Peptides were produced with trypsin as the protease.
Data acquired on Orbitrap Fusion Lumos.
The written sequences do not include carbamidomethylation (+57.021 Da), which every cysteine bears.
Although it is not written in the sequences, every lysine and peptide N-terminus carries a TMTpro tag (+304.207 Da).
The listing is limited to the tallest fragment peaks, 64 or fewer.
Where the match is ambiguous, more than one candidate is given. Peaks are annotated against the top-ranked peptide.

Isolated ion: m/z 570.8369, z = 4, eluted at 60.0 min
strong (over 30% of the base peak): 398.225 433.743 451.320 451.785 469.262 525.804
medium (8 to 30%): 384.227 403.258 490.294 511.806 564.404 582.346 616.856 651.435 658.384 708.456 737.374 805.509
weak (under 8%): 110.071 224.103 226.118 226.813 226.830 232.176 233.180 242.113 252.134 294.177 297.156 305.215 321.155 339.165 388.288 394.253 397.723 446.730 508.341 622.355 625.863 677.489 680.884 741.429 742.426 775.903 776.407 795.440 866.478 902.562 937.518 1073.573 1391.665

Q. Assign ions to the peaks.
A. y_1 +K = 451.320; y_2 +L = 564.404; y_3 +S = 651.435; y_4 +G = 708.456; y_5 +P = 805.509; y_5(2+) = 403.258; y_6 +P = 902.562; y_6(2+) = 451.785; b_3 +GGA = 490.294; b_5 +PA = 658.384; b_6 +H = 795.440; b_6(2+) = 398.225; b_7 +A = 866.478; b_7(2+) = 433.743; b_8 +A = 937.518; b_8(2+) = 469.262; b_9(2+) +L = 525.804; b_10(2+) +L = 582.346; b_11(2+) +S = 625.863; y_5-18(2+) = 394.253; b_11-18(2+) = 616.856; b_12-18(2+) = 680.884; int. PGS-18 = 224.103; int. QP = 226.118; int. PGS = 242.113; int. PPG = 252.134; int. GAPA = 297.156; int. PPGS = 339.165; H immonium = 110.071; tag ion = 305.215

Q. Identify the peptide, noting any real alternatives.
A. GGAPAHAALLSQPPGSLK
Chance of being right: 0.99
Other candidates: none close

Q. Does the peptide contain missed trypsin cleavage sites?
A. Count: 0.

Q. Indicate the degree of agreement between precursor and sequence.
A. From the calculated m/z, 570.8385, an error of -2.7 ppm follows.

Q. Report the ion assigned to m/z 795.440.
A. m/z 795.440 corresponds to b_6, i.e. the first 6 residues (GGAPAH), charge 1+.

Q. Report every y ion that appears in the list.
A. y1, y2, y3, y4, y5 and y6.